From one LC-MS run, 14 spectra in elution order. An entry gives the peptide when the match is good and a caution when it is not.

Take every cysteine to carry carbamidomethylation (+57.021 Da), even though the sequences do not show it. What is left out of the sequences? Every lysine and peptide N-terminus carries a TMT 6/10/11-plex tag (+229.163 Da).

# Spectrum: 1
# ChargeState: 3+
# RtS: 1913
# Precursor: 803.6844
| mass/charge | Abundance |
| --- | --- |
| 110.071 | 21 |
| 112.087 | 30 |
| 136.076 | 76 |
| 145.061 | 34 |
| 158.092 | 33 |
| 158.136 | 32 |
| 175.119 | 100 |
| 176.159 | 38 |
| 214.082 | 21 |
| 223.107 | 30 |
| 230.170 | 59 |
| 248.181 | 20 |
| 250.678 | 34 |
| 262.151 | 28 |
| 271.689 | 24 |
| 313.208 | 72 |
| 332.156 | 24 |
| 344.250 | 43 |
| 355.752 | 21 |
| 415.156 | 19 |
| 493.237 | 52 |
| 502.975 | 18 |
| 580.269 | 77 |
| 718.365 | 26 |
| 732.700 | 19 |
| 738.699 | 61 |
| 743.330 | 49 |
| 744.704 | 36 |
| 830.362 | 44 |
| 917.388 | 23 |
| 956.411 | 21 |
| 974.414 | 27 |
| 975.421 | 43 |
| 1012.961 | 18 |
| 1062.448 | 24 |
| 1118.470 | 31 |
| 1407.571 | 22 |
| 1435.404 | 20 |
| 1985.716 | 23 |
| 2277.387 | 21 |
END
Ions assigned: 175.119 y1 | 580.269 y6 | 136.076 imm(Y) | 313.208 b3-H3PO4^2 | 230.170 whole tag | 493.237 y5 | 743.330 y7 | 830.362 y8 | 145.061 internal SG | 158.092 y1-NH3 | 1118.470 y12 | 112.087 imm(R-NH3) | 262.151 y2 | 974.414 y10 | 332.156 y3-NH3 | 271.689 b2^2 | 917.388 y9 | 956.411 y10-H2O
Matches:
* RRT[+79.9663]LSGSGS[+79.9663]GSGSSYSGSSSR | 40%
* RRT[+79.9663]LSGS[+79.9663]GSGSGSSYSGSSSR | 20%
* RRT[+79.9663]LS[+79.9663]GSGSGSGSSYSGSSSR | 15%
* RRTLS[+79.9663]GSGS[+79.9663]GSGSSYSGSSSR | 5%
These differ only in where the modification sits.

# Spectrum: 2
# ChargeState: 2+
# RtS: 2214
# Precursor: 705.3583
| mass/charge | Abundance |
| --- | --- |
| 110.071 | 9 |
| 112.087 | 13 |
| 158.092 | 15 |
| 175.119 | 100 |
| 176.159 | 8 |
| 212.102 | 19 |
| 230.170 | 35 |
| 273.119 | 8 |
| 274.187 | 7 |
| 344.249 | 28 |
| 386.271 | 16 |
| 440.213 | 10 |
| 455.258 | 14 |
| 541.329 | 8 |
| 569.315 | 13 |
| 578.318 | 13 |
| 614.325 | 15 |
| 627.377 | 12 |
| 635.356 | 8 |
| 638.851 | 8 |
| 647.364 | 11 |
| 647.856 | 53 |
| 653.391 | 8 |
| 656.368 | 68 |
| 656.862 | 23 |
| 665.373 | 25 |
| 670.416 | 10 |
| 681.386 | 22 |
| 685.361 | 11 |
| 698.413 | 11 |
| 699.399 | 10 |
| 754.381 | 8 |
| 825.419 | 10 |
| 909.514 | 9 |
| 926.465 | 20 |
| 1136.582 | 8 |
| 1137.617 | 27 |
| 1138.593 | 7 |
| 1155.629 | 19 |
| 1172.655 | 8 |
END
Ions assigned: 175.119 y1 | 656.368 precursor-H3PO4^2 | 230.170 whole tag | 1137.617 b9-H3PO4 | 926.465 y9-H3PO4 | 212.102 internal PN | 386.271 b1 | 158.092 y1-NH3 | 614.325 y5 | 455.258 b7-H3PO4^2 | 569.315 b9-H3PO4^2 | 112.087 imm(R-NH3) | 627.377 b4-H3PO4 | 685.361 y6 | 698.413 b5-H3PO4 | 825.419 y8-H3PO4 | 440.213 internal PNLD | 909.514 b7-H3PO4 | 541.329 b3-NH3 | 273.119 y2-NH3 | 754.381 y7-H3PO4
Matches:
* RTAS[+79.9663]APNLDR | 99%
Mods: phosphorylation on S4; Molecular formula: C52[13C]4H98N18[15N]O21P; Calculated mass: 1408.7027 Da; Precursor mass error: -0.5 ppm; Explained intensity: 61%; Protein match: Isoform 2 of Liprin-beta-1 (PPFIBP1, Q86W92-2)

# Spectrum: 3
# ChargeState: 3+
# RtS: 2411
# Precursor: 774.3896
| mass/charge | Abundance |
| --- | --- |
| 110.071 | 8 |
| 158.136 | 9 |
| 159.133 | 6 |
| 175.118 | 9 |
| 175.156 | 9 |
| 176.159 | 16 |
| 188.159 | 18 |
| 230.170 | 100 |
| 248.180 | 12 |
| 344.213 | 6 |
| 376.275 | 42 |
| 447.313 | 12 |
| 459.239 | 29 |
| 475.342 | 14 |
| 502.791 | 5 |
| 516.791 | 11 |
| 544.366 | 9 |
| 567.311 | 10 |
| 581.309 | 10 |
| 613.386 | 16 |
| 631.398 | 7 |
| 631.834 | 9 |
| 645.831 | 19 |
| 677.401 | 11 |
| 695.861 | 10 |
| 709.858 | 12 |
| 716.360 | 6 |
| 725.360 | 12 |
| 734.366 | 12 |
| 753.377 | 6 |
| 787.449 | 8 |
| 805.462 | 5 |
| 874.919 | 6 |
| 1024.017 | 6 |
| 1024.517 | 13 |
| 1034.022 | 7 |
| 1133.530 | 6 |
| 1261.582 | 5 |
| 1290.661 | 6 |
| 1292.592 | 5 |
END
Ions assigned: 230.170 whole tag | 376.275 y1 | 459.239 b2 | 645.831 b7^2 | 475.342 y2 | 709.858 b8^2 | 516.791 b5^2 | 581.309 b6^2 | 544.366 y3-H3PO4 | 631.398 y4-H3PO4 | 874.919 b12-H3PO4^2 | 753.377 b9^2 | 344.213 b1 | 1290.661 b7 | 805.462 y6-H3PO4
Matches:
* NDKSEEEQSSSS[+79.9663]VK | 85%
* NDKSEEEQSSS[+79.9663]SVK | 10%
These differ only in where the modification sits.
Mods: phosphorylation on S12; Molecular formula: C84[13C]12H161N21[15N]3O39P; Calculated mass: 2320.1404 Da; Precursor mass error: +2.8 ppm; Explained intensity: 54%; Protein match: Heterogeneous nuclear ribonucleoproteins C1/C2 (HNRNPC, P07910)

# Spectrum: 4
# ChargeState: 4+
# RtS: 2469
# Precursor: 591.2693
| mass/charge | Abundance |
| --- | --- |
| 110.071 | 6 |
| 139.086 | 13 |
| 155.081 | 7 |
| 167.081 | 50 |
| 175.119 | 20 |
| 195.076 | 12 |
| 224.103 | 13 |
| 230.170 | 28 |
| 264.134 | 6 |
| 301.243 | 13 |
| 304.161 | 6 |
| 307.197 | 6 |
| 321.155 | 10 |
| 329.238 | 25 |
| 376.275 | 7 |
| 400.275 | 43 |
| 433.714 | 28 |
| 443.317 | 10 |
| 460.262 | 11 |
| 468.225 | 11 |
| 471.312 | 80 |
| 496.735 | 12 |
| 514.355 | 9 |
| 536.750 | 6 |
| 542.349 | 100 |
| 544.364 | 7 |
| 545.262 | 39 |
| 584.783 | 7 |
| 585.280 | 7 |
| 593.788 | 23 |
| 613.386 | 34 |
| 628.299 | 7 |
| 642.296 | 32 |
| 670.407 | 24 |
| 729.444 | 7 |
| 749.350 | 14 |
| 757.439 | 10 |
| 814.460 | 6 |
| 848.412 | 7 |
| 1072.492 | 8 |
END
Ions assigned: 542.349 b4 | 471.312 b3 | 400.275 b2 | 545.262 y10-H3PO4^2 | 613.386 b5 | 433.714 y7^2 | 230.170 whole tag | 329.238 b1 | 670.407 b6 | 593.788 y11-H3PO4^2 | 175.119 y1 | 301.243 a1 | 496.735 y9-H3PO4^2 | 468.225 y8-H3PO4^2 | 460.262 y3 | 757.439 b7 | 443.317 a3 | 514.355 a4 | 729.444 a7 | 848.412 y7-H2O | 155.081 internal GP | 110.071 imm(H) | 814.460 b8 | 304.161 y2
Matches:
* VAAAAGSGPS[+79.9663]PPGS[+79.9663]PGHDRER | 99%
Mods: phosphorylation on S10 and phosphorylation on S14; Molecular formula: C89[13C]4H151N30[15N]O37P2; Calculated mass: 2361.0467 Da; Precursor mass error: +0.6 ppm; Explained intensity: 73%; Protein match: Phosphatidylinositol 4-kinase type 2-alpha (PI4K2A, Q9BTU6)

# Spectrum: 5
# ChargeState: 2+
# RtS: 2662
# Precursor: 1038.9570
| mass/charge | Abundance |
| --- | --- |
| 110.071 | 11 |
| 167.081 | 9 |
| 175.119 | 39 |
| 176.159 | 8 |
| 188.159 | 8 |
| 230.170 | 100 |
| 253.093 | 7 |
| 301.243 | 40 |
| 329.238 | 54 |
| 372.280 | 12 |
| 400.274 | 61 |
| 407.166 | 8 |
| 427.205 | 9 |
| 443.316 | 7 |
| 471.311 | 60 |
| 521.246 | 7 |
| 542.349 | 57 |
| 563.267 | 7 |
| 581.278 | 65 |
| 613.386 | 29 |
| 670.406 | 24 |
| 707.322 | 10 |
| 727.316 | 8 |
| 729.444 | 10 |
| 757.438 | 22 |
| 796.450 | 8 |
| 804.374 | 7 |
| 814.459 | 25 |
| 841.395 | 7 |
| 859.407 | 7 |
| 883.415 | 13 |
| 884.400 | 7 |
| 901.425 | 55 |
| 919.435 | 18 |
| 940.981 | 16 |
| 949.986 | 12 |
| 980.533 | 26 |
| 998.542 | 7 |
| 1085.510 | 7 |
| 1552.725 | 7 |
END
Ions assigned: 230.170 whole tag | 581.278 y5 | 400.274 b2 | 471.311 b3 | 542.349 b4 | 901.425 y9-H3PO4 | 329.238 b1 | 301.243 a1 | 175.119 y1 | 613.386 b5 | 980.533 b10-H3PO4 | 814.459 b8 | 670.406 b6 | 757.438 b7 | 372.280 a2 | 110.071 imm(H) | 707.322 y7-H3PO4 | 729.444 a7 | 427.205 y3 | 796.450 b8-H2O | 407.166 internal PGHD | 804.374 y8-H3PO4 | 253.093 internal HD | 563.267 y5-H2O | 443.316 a3 | 1552.725 b16-H3PO4
Matches:
* VAAAAGSGPS[+79.9663]PPGS[+79.9663]PGHDR | 99%
Mods: phosphorylation on S10 and phosphorylation on S14; Molecular formula: C78[13C]4H132N25[15N]O33P2; Calculated mass: 2075.9030 Da; Precursor mass error: -1.7 ppm; Explained intensity: 85%; Protein match: Phosphatidylinositol 4-kinase type 2-alpha (PI4K2A, Q9BTU6)

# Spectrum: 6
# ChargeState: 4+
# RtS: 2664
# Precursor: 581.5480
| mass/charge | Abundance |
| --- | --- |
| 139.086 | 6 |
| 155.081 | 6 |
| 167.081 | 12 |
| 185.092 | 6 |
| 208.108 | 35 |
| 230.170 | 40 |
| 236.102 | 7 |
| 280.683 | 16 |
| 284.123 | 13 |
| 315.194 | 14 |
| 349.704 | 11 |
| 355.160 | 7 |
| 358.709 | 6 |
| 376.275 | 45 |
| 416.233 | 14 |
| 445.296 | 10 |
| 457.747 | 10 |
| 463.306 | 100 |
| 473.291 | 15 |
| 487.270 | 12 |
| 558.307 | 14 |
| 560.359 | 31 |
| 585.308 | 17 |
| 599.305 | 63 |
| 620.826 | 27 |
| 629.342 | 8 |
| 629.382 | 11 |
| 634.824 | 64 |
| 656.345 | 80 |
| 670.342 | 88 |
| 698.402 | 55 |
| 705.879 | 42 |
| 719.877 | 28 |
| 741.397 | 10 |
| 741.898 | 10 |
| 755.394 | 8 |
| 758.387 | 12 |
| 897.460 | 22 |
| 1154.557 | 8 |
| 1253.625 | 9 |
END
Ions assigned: 463.306 y2 | 670.342 b12^2 | 634.824 b11^2 | 599.305 b10^2 | 376.275 y1 | 230.170 whole tag | 560.359 y3 | 719.877 b13^2 | 897.460 b7-NH3 | 280.683 y3^2 | 315.194 y4-H3PO4^2 | 558.307 b4 | 416.233 b2 | 284.123 internal PGE | 758.387 b6 | 167.081 internal PS-H2O | 487.270 b3 | 629.382 y4-H3PO4 | 457.747 b7^2 | 445.296 y2-H2O | 755.394 b14^2 | 629.342 b5 | 355.160 internal PGEA | 358.709 y5-H3PO4^2 | 185.092 internal PS | 155.081 internal PG
Matches:
* GEAAAERPGEAAVASS[+79.9663]PSK | 98%
Mods: phosphorylation on S16; Molecular formula: C89[13C]8H162N25[15N]2O36P; Calculated mass: 2322.1622 Da; Precursor mass error: +0.3 ppm; Explained intensity: 67%; Protein match: Myristoylated alanine-rich C-kinase substrate (MARCKS, P29966)

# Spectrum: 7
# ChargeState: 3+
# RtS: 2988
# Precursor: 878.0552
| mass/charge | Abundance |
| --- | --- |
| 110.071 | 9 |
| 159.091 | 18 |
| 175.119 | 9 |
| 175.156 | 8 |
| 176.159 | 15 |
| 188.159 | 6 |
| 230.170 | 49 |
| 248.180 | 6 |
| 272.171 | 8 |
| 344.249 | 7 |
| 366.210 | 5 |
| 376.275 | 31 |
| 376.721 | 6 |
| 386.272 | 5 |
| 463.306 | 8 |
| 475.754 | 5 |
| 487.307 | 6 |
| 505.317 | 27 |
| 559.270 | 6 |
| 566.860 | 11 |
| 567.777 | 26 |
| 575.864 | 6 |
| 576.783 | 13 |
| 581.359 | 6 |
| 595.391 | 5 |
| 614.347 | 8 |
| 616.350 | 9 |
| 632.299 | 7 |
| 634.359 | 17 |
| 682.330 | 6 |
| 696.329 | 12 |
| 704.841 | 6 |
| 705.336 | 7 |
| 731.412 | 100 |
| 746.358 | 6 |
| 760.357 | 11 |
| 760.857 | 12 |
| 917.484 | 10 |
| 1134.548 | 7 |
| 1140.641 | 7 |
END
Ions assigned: 731.412 y4 | 230.170 whole tag | 376.275 y1 | 505.317 y2 | 159.091 imm(W) | 634.359 y3 | 917.484 y5 | 616.350 y3-H2O | 110.071 imm(H) | 376.721 b5^2 | 487.307 y2-H2O | 366.210 y4^2 | 386.272 b1 | 475.754 b7-H3PO4^2
Matches:
* RGHTAS[+79.9663]ES[+79.9663]DEQQWPEEK | 90%
* RGHT[+79.9663]ASES[+79.9663]DEQQWPEEK | 5%
These differ only in where the modification sits.
Mods: phosphorylation on S6 and phosphorylation on S8; Molecular formula: C99[13C]8H166N28[15N]2O43P2; Calculated mass: 2631.1409 Da; Precursor mass error: +1.1 ppm; Explained intensity: 57%; Protein match: Sister chromatid cohesion protein PDS5 homolog B (PDS5B, Q9NTI5)

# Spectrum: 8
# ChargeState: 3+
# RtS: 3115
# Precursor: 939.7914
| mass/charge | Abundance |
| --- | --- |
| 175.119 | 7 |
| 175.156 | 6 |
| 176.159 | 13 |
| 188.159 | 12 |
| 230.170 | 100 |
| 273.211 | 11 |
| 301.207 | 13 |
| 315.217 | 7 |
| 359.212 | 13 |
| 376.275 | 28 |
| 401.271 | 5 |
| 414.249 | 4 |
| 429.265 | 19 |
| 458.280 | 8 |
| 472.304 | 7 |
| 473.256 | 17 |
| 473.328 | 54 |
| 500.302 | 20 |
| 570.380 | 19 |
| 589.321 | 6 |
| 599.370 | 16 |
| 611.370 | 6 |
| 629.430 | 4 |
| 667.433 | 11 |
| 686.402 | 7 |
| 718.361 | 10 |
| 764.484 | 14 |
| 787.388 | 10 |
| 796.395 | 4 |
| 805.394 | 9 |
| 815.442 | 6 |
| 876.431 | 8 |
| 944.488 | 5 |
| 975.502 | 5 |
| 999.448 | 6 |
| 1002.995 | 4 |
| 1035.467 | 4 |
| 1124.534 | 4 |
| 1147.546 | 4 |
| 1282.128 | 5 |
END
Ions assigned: 230.170 whole tag | 473.328 y2 | 376.275 y1 | 500.302 b3 | 429.265 b2 | 599.370 b4 | 301.207 b1 | 273.211 a1 | 472.304 a3 | 686.402 b5 | 815.442 b6 | 401.271 a2 | 944.488 b7
Matches:
* AQAVSEEEEEEEGKSSS[+79.9663]PK | 70%
* AQAVSEEEEEEEGKS[+79.9663]SSPK | 15%
* AQAVSEEEEEEEGKSS[+79.9663]SPK | 10%
These differ only in where the modification sits.
Protein match: ATP-dependent RNA helicase DDX24 (DDX24, Q9GZR7)

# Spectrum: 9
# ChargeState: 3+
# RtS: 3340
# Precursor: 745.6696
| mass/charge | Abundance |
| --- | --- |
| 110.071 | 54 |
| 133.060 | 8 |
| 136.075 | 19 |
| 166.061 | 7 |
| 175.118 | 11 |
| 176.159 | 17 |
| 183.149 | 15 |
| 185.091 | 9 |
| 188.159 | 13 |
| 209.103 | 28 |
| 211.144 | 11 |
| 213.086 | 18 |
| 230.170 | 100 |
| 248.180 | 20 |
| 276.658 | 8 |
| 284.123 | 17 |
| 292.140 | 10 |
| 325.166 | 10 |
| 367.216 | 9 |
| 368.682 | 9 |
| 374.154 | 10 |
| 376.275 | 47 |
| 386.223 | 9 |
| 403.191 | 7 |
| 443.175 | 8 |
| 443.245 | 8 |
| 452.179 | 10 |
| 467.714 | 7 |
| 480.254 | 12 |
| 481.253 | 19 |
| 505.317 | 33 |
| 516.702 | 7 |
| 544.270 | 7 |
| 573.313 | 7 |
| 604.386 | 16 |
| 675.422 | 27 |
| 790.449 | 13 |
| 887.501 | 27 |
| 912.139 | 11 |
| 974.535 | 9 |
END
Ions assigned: 230.170 whole tag | 110.071 imm(H) | 376.275 y1 | 505.317 y2 | 675.422 y4 | 887.501 y6 | 284.123 internal PDA | 604.386 y3 | 790.449 y5 | 374.154 b5-H3PO4^2 | 974.535 y7 | 386.223 b2-H3PO4 | 443.245 b3-H3PO4
Matches:
* S[+79.9663]SGHS[+79.9663]SSELSPDAVEK | 45%
* SS[+79.9663]GHS[+79.9663]SSELSPDAVEK | 40%
These differ only in where the modification sits.
Protein match: Serine/arginine repetitive matrix protein 2 (SRRM2, Q9UQ35)

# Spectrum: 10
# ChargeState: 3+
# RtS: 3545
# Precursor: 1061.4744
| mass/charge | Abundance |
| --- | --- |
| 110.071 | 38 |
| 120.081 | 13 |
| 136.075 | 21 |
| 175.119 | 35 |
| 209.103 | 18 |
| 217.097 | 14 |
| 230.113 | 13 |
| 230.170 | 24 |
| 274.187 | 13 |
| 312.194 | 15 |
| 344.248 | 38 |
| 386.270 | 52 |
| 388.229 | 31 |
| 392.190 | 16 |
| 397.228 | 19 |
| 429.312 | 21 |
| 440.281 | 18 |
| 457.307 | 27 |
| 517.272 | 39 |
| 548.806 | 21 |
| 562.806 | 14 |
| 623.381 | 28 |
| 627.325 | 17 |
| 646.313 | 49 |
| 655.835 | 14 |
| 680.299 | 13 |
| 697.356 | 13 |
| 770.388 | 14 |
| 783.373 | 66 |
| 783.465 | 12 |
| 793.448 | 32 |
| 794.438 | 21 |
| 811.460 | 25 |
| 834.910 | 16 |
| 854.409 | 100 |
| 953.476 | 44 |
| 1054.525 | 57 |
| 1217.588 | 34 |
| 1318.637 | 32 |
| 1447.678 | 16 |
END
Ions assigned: 854.409 y7 | 783.373 y6 | 1054.525 y9 | 386.270 b1 | 646.313 y5 | 953.476 y8 | 517.272 y4 | 110.071 imm(H) | 175.119 y1 | 1217.588 y10 | 1318.637 y11 | 388.229 y3 | 623.381 b4-H3PO4 | 457.307 b2 | 811.460 b6-H3PO4 | 230.170 whole tag | 429.312 a2 | 136.075 imm(Y) | 440.281 b2-NH3 | 209.103 internal AH | 392.190 y6^2 | 1447.678 y12 | 312.194 b4-H3PO4^2 | 120.081 imm(F) | 230.113 internal TQ | 274.187 y2
Matches:
* RAPS[+79.9663]TSPS[+79.9663]FEGTQETYTVAHEENVR | 45%
* RAPS[+79.9663]TSPSFEGT[+79.9663]QETYTVAHEENVR | 30%
* RAPSTS[+79.9663]PS[+79.9663]FEGTQETYTVAHEENVR | 5%
* RAPS[+79.9663]TS[+79.9663]PSFEGTQETYTVAHEENVR | 5%
These differ only in where the modification sits.
Protein match: MAPK regulated corepressor interacting protein 2 (MCRIP2, Q9BUT9)

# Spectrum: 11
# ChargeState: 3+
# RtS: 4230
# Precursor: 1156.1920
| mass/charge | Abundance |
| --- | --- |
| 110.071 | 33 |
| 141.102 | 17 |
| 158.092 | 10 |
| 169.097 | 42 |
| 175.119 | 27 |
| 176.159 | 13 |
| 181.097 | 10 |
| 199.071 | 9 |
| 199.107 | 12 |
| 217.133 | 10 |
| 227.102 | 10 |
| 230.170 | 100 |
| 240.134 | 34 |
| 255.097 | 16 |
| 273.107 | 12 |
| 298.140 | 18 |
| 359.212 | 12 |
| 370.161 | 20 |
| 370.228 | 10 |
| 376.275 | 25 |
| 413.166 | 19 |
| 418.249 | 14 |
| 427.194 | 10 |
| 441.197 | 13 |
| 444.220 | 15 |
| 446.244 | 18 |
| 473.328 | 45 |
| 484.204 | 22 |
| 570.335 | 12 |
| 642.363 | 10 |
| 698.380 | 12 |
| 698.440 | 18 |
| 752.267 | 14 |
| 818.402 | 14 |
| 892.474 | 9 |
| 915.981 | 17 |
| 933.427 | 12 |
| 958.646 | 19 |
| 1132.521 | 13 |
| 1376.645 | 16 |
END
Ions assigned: 230.170 whole tag | 175.119 y1 | 446.244 b2 | 1376.645 y13 | 444.220 y4 | 818.402 y8 | 418.249 a2 | 1132.521 y11 | 933.427 y9 | 642.363 b4 | 158.092 y1-NH3 | 427.194 y4-NH3
Matches:
* SEPVKEES[+79.9663]S[+79.9663]ELEQPFAQDTSSVGPDR | 90%
Mods: phosphorylation on S8 and phosphorylation on S9; Molecular formula: C135[13C]8H228N34[15N]2O59P2; Calculated mass: 3465.5632 Da; Precursor mass error: -2.6 ppm; Explained intensity: 34%

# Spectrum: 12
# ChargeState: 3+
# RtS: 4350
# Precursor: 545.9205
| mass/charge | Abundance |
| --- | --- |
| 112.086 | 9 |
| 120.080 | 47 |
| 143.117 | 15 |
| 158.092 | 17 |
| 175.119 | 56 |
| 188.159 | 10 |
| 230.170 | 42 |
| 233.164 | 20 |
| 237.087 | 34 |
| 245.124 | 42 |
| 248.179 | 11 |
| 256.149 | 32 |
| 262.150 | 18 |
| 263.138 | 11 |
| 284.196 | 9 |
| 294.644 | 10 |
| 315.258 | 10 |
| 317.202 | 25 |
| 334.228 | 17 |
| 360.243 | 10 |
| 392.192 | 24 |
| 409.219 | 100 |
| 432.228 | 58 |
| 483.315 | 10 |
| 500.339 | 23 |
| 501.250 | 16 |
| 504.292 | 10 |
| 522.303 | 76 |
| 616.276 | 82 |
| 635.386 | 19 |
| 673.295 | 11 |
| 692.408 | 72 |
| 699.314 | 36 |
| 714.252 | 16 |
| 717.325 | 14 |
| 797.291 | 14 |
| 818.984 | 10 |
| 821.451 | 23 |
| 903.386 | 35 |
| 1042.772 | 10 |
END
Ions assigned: 409.219 y3 | 616.276 b4-H3PO4 | 522.303 y4 | 692.408 y6 | 432.228 b2 | 175.119 y1 | 120.080 imm(F) | 230.170 whole tag | 245.124 y2-NH3 | 903.386 b7-H3PO4 | 317.202 b1 | 392.192 y3-NH3 | 821.451 y7 | 635.386 y5 | 262.150 y2 | 158.092 y1-NH3 | 501.250 b3-H3PO4 | 714.252 b4 | 717.325 b5-H3PO4 | 797.291 b5-H2O | 504.292 y4-H2O | 284.196 internal GLL | 112.086 imm(R-NH3)
Matches:
* SDS[+79.9663]DTEGLLFSR | 99%
Mods: phosphorylation on S3; Molecular formula: C63[13C]4H108N16[15N]O28P; Calculated mass: 1634.7392 Da; Precursor mass error: +0.3 ppm; Explained intensity: 75%; Protein match: Band 4.1-like protein 1 (EPB41L1, Q9H4G0)

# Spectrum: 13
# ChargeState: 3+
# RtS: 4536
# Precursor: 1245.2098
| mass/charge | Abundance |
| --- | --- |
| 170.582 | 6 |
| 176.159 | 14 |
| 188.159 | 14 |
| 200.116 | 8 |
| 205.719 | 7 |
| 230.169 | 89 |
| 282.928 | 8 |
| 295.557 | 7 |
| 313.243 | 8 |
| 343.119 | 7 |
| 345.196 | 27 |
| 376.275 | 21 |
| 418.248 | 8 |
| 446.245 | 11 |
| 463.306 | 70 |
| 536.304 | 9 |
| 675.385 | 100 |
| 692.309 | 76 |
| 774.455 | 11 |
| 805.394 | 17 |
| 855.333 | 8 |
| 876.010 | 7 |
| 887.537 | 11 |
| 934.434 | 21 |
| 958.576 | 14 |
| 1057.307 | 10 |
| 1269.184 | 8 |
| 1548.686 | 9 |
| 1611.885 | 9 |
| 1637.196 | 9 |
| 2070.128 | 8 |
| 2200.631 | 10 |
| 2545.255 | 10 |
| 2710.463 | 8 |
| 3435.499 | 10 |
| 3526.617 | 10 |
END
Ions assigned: 675.385 y4 | 230.169 whole tag | 692.309 b4 | 463.306 y2 | 345.196 b1 | 376.275 y1 | 934.434 b6 | 805.394 b5 | 958.576 y7 | 446.245 b2 | 774.455 y5 | 887.537 y6 | 418.248 a2
Matches:
* DTMDLESS[+79.9663]SS[+79.9663]EEEKEDDDDALVPDSK | 15%
* DTMDLES[+79.9663]SSS[+79.9663]EEEKEDDDDALVPDSK | 15%
* DTMDLES[+79.9663]S[+79.9663]SSEEEKEDDDDALVPDSK | 15%
* DTMDLES[+79.9663]SS[+79.9663]SEEEKEDDDDALVPDSK | 15%
These differ only in where the modification sits.

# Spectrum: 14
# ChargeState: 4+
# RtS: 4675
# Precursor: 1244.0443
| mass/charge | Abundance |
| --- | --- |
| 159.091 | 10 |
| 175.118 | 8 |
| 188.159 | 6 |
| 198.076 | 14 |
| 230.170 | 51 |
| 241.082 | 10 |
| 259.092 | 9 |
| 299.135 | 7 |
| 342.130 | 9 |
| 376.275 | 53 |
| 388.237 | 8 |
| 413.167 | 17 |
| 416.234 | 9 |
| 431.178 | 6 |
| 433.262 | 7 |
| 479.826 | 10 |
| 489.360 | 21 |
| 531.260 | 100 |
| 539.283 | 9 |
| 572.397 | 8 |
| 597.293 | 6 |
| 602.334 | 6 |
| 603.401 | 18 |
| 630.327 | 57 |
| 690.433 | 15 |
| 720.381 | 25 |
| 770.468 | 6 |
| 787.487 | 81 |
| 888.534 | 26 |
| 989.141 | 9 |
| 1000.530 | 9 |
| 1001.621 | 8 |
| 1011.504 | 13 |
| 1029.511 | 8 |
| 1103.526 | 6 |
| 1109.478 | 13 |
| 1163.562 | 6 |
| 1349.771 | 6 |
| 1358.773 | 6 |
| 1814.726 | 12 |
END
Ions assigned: 531.260 b3 | 787.487 y5 | 630.327 b4 | 376.275 y1 | 230.170 whole tag | 888.534 y6 | 489.360 y2 | 603.401 y3 | 690.433 y4 | 159.091 imm(W) | 241.082 internal EE-H2O | 416.234 b2 | 259.092 internal EE | 388.237 a2 | 1001.621 y7 | 299.135 internal PSN | 1358.773 y11 | 602.334 a4
Matches:
* GEDVPS[+79.9663]EEEEEEENGFEDRKDDS[+79.9663]DDDGGGWITPSNIK | 90%
Mods: phosphorylation on S6 and phosphorylation on S23; Molecular formula: C193[13C]12H311N48[15N]3O88P2; Calculated mass: 4972.1217 Da; Precursor mass error: +5.3 ppm; Explained intensity: 70%; Protein match: RNA-binding protein NOB1 (NOB1, Q9ULX3)

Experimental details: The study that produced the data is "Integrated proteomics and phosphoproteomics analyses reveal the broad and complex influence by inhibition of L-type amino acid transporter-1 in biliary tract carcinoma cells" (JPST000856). The sample was sourced from Homo sapiens. Sample conditions: strain: KKU-100; material: biliary tract cancer cells; extract: IMAC phosphopeptide enrichment. Enzyme: trypsin. Analysis was carried out on Q Exactive.